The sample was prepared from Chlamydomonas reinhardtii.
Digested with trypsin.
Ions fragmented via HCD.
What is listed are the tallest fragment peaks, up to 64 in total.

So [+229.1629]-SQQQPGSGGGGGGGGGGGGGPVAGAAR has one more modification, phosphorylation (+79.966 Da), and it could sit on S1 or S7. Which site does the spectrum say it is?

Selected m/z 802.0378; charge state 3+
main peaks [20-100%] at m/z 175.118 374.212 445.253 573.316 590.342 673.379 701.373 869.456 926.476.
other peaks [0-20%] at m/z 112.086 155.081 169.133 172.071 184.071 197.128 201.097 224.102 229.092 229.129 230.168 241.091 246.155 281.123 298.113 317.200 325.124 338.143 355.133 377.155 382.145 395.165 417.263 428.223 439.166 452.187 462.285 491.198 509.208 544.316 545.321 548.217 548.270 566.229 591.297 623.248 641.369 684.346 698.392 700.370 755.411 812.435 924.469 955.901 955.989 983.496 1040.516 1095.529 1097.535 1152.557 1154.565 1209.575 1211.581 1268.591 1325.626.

b(1)+ at 317.200, b(3)+ at 573.316 and b(4)+ at 701.373 will fit S7 but will not fit S1. The modification sits at S7, so the peptide is [+229.1629]-SQQQPGS[+79.9663]GGGGGGGGGGGGGPVAGAAR.

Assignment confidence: almost certain
Fragment assignments:
mz,ion
112.086,immonium R-NH3
155.081,internal PG
169.133,internal PV-CO
172.071,internal GGG
175.118,y(1)+
197.128,internal PV
229.092,internal GGGG
229.129,y(2)-NH3+
230.168,intact tag
246.155,y(2)+
317.200,b(1)+
374.212,y(4)+
417.263,a(2)+
428.223,y(5)-NH3+
544.316,y(6)+
545.321,a(3)+
573.316,b(3)+
641.369,y(7)+
673.379,a(4)+
684.346,b(4)-NH3+
698.392,y(8)+
701.373,b(4)+
755.411,y(9)+
812.435,y(10)+
869.456,y(11)+
924.469,b(7)-H3PO4+
926.476,y(12)+
983.496,y(13)+
1040.516,y(14)+
1095.529,b(10)-H3PO4+
1097.535,y(15)+
1152.557,b(11)-H3PO4+
1154.565,y(16)+
1209.575,b(12)-H3PO4+
1211.581,y(17)+
1268.591,y(18)+
1325.626,y(19)+